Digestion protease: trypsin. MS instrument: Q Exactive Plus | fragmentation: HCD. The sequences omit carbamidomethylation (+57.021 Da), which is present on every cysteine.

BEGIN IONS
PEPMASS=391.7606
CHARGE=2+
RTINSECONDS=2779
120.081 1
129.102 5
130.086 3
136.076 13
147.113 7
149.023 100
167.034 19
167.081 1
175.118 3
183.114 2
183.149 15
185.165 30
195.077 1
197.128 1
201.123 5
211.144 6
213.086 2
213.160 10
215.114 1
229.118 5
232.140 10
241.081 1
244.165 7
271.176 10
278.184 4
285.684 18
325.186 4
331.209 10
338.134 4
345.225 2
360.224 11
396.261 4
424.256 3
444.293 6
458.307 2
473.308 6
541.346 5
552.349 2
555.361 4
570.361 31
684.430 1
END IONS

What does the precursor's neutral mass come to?
In daltons, 781.507, from (m/z − 1.00728) × 2.

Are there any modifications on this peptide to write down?
No, none.

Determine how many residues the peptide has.
It has 8 residues.

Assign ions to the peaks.
147.113: y_1
360.224: y_4
473.308: y_5
570.361: y_6
285.684: y_6^2+
213.160: b_2
129.102: y_1-H2O
130.086: y_1-NH3
185.165: a_2
325.186: PIGG internal
424.256: PIGGV internal

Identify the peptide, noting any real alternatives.
VLPIGGVK
Estimated probability: 95%

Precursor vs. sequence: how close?
Calculated m/z: 391.7604; error: +0.6 ppm.

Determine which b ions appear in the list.
b2.

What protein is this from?
Lon protease homolog, mitochondrial (AXG93_1200s1460, A0A176WK88), residues 990 to 997; it is shared, with other genes numbering 1.

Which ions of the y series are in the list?
y1, y4, y5 and y6.